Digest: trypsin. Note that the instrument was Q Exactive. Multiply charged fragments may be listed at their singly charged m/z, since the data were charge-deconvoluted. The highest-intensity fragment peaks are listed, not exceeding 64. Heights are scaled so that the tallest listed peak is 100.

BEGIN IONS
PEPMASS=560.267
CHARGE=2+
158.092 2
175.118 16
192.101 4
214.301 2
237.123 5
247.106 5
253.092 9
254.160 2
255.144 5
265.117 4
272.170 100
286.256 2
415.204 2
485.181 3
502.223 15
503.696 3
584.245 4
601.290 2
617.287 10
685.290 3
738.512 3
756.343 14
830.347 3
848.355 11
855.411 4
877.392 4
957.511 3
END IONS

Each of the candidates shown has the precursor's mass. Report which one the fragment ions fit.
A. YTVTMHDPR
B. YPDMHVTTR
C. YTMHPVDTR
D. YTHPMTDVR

Option: A; peptide: YTVTMHDPR.

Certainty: 0.98
Annotated peaks:
| m/z | ion |
|---|---|
| 158.09 | y1-17 |
| 175.12 | y1 |
| 237.12 | a2 |
| 247.11 | b2-18 |
| 253.09 | int. HD |
| 254.16 | y2-18 |
| 255.14 | y2-17 |
| 265.12 | b2 |
| 272.17 | y2 |
| 485.18 | int. TMHD |
| 756.34 | y6 |
| 830.35 | b7-18 |
| 848.36 | b7 |
| 855.41 | y7 |